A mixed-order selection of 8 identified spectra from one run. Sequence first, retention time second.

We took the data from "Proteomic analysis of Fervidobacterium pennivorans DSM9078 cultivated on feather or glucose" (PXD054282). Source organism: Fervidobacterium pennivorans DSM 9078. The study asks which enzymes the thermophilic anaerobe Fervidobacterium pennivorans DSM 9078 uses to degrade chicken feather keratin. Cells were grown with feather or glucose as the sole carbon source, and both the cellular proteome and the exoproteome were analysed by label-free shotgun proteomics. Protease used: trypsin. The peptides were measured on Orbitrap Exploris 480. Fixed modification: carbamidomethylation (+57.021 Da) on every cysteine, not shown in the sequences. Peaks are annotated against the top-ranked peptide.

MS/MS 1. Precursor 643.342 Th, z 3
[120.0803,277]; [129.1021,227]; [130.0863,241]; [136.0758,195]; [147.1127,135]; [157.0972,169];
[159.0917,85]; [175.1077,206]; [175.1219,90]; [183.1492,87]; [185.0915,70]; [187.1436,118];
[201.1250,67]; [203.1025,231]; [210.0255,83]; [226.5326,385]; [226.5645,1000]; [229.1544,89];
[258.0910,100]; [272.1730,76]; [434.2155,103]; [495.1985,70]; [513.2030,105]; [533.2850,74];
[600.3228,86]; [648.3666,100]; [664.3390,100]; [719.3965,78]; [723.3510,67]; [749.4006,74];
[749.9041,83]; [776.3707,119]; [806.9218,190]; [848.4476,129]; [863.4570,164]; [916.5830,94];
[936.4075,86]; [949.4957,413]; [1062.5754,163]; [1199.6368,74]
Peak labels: y(1) +R 175.1219 | y(6) 648.3666 | y(7) +A 719.3965 | y(8) +E 848.4476 | y(9) +T 949.4957 | y(10) +I 1062.5754 | y(11) +H 1199.6368 | y(11)²⁺ 600.3228 | y(14)²⁺ +ALN 749.4006 | y(15)²⁺ +D 806.9218 | y(16)²⁺ +I 863.4570 | b(2) +TT 203.1025 | b(2)-H2O 185.0915 | a(2) 175.1077 | y(14)²⁺ isotope 749.9041
Interpretation: TTIDALNHITEASTTLAR (99%)
RT: 69.0 min

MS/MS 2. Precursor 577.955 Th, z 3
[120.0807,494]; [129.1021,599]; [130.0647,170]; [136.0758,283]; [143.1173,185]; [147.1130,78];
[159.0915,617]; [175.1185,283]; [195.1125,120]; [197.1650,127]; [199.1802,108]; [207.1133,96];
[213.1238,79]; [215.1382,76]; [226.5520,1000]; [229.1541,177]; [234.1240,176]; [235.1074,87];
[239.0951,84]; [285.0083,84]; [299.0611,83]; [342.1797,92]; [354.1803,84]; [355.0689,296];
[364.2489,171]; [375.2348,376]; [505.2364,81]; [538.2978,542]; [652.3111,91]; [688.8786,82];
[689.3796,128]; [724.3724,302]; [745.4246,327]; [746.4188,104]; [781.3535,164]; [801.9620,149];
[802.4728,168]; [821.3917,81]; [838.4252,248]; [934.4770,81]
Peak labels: y(1) +R 175.1185 | y(3) +TV 375.2348 | y(4) +Y 538.2978 | y(5) +W 724.3724 | y(6) +N 838.4252 | b(4) 505.2364 | b(5) +F 652.3111 | b(6) +E 781.3535 | y(5)-NH3²⁺ 354.1803 | y(6)-NH3 821.3917 | y(7)-NH3 934.4770 | a(2) 234.1240 | imm F 120.0807 | imm Y 136.0758 | imm W 159.0915
Interpretation: NFKDFELNWYTVR (99%)
RT: 80.5 min

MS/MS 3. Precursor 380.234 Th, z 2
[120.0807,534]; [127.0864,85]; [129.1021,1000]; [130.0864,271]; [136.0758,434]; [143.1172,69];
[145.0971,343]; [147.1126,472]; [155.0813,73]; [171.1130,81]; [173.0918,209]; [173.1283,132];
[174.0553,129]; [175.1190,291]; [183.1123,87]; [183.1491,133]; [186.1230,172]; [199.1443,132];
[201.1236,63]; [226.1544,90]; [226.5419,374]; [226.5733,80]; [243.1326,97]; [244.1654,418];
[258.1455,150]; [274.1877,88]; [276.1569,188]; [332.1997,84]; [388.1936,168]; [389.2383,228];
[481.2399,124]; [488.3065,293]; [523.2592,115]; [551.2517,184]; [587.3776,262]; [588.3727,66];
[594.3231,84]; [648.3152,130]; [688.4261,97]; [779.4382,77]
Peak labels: y(1) +K 147.1126 | y(2) +E 276.1569 | y(3) +L 389.2383 | y(4) +V 488.3065 | y(5) +V 587.3776 | y(6) +T 688.4261 | b(2) +AT 173.0918 | y(1)-H2O 129.1021 | y(1)-NH3 130.0864 | y(2)-H2O 258.1455 | b(2)-H2O 155.0813 | a(2) 145.0971 | a(3) 244.1654
Interpretation: ATVVLEK (99%)
RT: 23.6 min

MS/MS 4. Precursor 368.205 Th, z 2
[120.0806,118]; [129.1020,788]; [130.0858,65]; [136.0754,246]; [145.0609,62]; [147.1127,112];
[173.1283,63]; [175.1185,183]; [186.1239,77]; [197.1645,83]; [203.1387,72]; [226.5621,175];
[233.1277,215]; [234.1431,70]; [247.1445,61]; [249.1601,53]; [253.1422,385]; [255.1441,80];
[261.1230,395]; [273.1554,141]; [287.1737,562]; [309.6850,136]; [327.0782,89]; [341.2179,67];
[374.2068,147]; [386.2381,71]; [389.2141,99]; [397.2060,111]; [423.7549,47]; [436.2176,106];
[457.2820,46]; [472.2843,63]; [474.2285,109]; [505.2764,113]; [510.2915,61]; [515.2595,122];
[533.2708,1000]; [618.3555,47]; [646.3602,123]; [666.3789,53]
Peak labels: y(2) +IA 203.1387 | b(2) +SG 145.0609 | b(3) +K 273.1554 | b(5) +PY 533.2708 | b(6) +I 646.3602 | b(3)-H2O 255.1441 | b(5)-H2O 515.2595 | a(5) 505.2764 | a(6) 618.3555 | internal PYI 374.2068 | imm Y 136.0754
Interpretation: SGKPYIA (85%)
RT: 20.5 min

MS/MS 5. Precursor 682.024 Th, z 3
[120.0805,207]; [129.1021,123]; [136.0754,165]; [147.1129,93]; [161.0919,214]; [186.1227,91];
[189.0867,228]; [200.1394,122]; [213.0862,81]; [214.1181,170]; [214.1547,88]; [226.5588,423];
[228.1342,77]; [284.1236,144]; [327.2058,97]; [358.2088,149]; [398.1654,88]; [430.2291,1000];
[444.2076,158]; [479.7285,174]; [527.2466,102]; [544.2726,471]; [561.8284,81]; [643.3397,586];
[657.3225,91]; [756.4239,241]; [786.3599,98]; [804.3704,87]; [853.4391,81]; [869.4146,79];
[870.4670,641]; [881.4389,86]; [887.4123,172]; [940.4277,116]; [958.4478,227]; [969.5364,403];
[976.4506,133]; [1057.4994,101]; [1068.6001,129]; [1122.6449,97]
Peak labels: y(1) +K 147.1129 | y(4) +PGE 430.2291 | y(5) +N 544.2726 | y(6) +V 643.3397 | y(7) +L 756.4239 | y(8) +N 870.4670 | y(9) +V 969.5364 | y(10) +V 1068.6001 | b(2) +TS 189.0867 | b(9) 804.3704 | b(11) +TA 976.4506 | y(1)-H2O 129.1021 | y(5)-NH3 527.2466 | y(8)-NH3 853.4391 | b(8)-H2O 657.3225 | b(9)-H2O 786.3599 | b(10)-H2O 887.4123 | b(11)-H2O 958.4478 | a(2) 161.0919 | internal VN-CO 186.1227 | internal NL-CO 200.1394 | internal VN 214.1181 | internal NL 228.1342 | internal PGE 284.1236 | internal NPGE 398.1654
Interpretation: TSSGTGALETAVVNLVNPGEK (99%)
RT: 87.6 min

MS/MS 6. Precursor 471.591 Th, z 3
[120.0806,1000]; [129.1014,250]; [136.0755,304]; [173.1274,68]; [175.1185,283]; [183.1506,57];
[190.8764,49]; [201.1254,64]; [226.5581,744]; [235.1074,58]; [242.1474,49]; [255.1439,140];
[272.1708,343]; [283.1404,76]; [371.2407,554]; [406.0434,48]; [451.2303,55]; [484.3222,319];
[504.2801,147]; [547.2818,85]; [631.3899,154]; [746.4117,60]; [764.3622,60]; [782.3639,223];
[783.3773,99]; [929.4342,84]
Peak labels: y(1) +R 175.1185 | y(2) +P 272.1708 | y(3) +V 371.2407 | y(4) +I 484.3222 | y(5) +F 631.3899 | y(6) +D 746.4117 | b(4) 504.2801 | b(6) +YD 782.3639 | b(7) +F 929.4342 | y(2)-NH3 255.1439 | b(6)-H2O 764.3622 | imm F 120.0806 | imm Y 136.0755
Interpretation: KLFDYDFIVPR (99%)
RT: 80.0 min

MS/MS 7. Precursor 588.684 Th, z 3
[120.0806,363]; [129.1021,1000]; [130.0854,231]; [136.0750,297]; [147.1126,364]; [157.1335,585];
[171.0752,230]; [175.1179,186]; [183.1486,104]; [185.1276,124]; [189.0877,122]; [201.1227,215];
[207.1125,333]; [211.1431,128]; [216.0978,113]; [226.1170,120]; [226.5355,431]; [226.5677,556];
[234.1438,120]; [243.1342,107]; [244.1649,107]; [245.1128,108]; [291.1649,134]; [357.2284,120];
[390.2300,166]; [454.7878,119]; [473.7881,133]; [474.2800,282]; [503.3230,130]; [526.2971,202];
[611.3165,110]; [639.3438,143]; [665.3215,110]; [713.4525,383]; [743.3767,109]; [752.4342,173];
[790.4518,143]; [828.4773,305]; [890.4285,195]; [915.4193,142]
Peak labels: y(1) +K 147.1126 | y(2) +S 234.1438 | y(3) +G 291.1649 | y(4) +V 390.2300 | y(5) +L 503.3230 | y(7) +PI 713.4525 | y(7)²⁺ 357.2284 | y(8) +D 828.4773 | y(15)²⁺ 790.4518 | b(2) +AI 185.1276 | b(7) 752.4342 | b(10)²⁺ +AID 526.2971 | y(1)-H2O 129.1021 | y(1)-NH3 130.0854 | a(2) 157.1335
Interpretation: AIGRKPEAIDPILVGSK (99%)
RT: 43.8 min

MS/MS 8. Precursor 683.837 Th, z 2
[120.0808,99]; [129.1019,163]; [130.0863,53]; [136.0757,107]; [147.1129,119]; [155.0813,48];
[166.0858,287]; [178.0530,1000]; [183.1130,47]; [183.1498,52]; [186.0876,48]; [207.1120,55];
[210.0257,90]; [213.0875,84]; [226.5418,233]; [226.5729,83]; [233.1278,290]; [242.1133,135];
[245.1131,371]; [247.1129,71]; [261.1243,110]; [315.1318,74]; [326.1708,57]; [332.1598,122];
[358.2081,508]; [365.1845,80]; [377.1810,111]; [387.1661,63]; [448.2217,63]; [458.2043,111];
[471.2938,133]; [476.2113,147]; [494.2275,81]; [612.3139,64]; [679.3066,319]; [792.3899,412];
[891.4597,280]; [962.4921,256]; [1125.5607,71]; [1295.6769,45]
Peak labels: y(1) +K 147.1129 | y(3) +MS 365.1845 | y(4) +E 494.2275 | y(6) +GQ 679.3066 | y(7) +I 792.3899 | y(8) +V 891.4597 | y(9) +A 962.4921 | y(10) +Y 1125.5607 | b(3) +SGP 242.1133 | b(5) +YA 476.2113 | y(1)-H2O 129.1019 | y(1)-NH3 130.0863 | b(4)-H2O 387.1661 | b(5)-H2O 458.2043 | a(5) 448.2217 | internal GQE 315.1318 | internal PYA 332.1598 | imm Y 136.0757
Interpretation: SGPYAVIGQEMSK (99%)
RT: 55.2 min